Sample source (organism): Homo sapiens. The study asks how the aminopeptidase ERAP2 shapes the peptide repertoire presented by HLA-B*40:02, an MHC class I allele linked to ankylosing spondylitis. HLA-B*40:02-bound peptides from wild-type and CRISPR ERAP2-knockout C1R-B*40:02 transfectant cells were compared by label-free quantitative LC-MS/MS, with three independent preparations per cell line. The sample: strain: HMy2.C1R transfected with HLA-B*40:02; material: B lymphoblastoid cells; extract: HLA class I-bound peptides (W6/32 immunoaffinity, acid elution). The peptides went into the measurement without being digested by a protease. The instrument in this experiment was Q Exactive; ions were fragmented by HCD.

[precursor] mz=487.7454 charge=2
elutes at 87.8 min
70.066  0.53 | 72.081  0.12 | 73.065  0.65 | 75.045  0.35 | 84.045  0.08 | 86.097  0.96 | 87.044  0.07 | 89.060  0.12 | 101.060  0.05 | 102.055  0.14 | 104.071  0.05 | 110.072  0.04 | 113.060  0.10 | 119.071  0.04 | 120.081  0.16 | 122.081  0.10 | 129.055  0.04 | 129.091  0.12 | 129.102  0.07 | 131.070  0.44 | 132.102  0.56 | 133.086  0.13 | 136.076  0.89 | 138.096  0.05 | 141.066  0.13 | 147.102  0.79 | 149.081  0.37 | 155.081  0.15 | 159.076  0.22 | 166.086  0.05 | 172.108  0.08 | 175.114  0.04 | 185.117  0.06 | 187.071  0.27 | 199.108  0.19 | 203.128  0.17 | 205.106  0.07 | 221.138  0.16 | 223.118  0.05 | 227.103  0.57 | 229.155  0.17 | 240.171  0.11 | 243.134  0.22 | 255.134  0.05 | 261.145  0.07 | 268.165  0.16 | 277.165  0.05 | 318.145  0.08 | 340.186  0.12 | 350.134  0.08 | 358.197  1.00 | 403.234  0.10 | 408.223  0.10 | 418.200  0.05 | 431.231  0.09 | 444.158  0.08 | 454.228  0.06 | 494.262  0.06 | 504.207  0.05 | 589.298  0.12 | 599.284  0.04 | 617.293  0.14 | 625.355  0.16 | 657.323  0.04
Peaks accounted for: 70.066: imm P, 84.045: imm E-18, 86.097: imm L/I, 102.055: imm E, 132.102: y1, 136.076: imm Y, 155.081: internal PG, 159.076: a2, 187.071: b2, 199.108: internal PE-28, 227.103: internal PE, 243.134: y2-18, 261.145: y2, 268.165: internal PGI, 318.145: internal YPG, 340.186: y3-18, 350.134: b3, 358.197: y3, 431.231: internal YPGI, 494.262: internal PGIPE, 504.207: b5, 589.298: a6, 599.284: b6-18, 617.293: b6, 625.355: y6
Hits:
- GEYPGIPEL, probability 0.99
PTMs: none; Chemical formula: C45H67N9O15; Precursor error: +0.6 ppm; Share of listed intensity explained: 56%; Bonds covered: 6 of 8; Protein match: Tesmin (TESMIN, Q9Y4I5); Position in protein: 95-103; Species: Homo sapiens; Stretches of unproven order: G1-E2, P4-G5